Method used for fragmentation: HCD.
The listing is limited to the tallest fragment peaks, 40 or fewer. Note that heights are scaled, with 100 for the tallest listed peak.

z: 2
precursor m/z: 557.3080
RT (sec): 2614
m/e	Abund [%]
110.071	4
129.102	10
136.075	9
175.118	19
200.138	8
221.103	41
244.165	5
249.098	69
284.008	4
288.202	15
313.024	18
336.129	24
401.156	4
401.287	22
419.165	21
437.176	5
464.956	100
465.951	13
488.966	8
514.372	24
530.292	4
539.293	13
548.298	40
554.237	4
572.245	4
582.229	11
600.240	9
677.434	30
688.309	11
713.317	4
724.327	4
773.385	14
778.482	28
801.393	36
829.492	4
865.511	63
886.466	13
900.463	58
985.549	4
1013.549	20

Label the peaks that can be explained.
110.07 (H immonium), 136.08 (Y immonium), 175.12 (y1), 221.10 (a2), 249.10 (b2), 288.20 (y2), 336.13 (b3), 401.29 (y3), 419.17 (b4-18), 437.18 (b4), 514.37 (y4), 548.30 (p-18^2), 572.25 (a5), 582.23 (b5-18), 600.24 (b5), 677.43 (y5), 713.32 (b6), 778.48 (y6), 865.51 (y7), 985.55 (y8-17)

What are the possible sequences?
[-17.0265]-QHSTYILLR [very high]

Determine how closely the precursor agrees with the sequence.
Theoretical m/z 557.3062; mass error +3.2 ppm.

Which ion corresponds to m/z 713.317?
The ion observed at m/z 713.317 is b6. It represents the first 6 residues (QHSTYI), charge 1+.

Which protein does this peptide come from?
Tetraspanin-11 (TSPAN11, A1L157), residues 165 to 173.

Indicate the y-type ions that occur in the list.
y1, y2, y3, y4, y5, y6 and y7.